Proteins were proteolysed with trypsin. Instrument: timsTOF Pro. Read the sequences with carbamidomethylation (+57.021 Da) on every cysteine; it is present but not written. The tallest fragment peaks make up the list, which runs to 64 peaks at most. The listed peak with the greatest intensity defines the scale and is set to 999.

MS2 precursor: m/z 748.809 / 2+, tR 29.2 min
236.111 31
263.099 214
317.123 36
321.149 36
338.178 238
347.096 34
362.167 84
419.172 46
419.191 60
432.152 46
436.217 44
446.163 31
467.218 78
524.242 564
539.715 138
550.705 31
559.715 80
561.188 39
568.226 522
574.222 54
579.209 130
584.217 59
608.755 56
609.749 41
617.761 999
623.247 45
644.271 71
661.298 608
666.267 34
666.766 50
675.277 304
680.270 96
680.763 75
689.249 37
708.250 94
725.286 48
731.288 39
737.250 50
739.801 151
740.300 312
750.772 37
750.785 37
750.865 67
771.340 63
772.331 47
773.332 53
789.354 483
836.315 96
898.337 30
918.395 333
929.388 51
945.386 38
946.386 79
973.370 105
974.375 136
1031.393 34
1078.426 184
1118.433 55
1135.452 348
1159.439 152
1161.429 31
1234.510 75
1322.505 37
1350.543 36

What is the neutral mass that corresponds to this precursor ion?
Applying (m/z − 1.00728) × 2 yields 1495.603 Da.

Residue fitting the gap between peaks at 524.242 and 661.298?
The residue mass of histidine (H) is 137.059, which matches the gap of 137.056.

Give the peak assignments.
b2 at 263.099 | int(VGC) at 317.123 | y2-NH3 at 321.149 | y2 at 338.178 | int(GCE) at 347.096 | b3 at 362.167 | b4 at 419.191 | int(DVGC) at 432.152 | int(VGCE) at 446.163 | y3 at 467.218 | y4 at 524.242 | y8++ at 539.715 | y9-NH3++ at 559.715 | y9++ at 568.226 | b5 at 579.209 | y10-H2O++ at 608.755 | y10++ at 617.761 | y5-NH3 at 644.271 | y5 at 661.298 | y11-H2O++ at 666.267 | y11-NH3++ at 666.766 | y11++ at 675.277 | b6 at 708.250 | p-H2O++ at 739.801 | p-NH3++ at 740.300 | y6-H2O at 771.340 | y6-NH3 at 772.331 | y6 at 789.354 | b7 at 836.315 | y7 at 918.395 | b8 at 973.370 | y8 at 1078.426 | y9-NH3 at 1118.433 | y9 at 1135.452 | b10 at 1159.439 | y10 at 1234.510 | b11 at 1322.505

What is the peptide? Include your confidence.
FDVGCEQHGEYR
Match probability: 0.99

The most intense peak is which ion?
The signal at m/z 617.761 is annotated y10++: the last 10 residues (VGCEQHGEYR), charge 2+.

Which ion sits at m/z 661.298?
m/z 661.298 is y5: the last 5 residues (HGEYR), charge 1+.

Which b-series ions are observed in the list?
b2, b3, b4, b5, b6, b7, b8, b10 and b11.

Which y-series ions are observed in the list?
y2, y3, y4, y5, y6, y7, y8, y9, y10 and y11.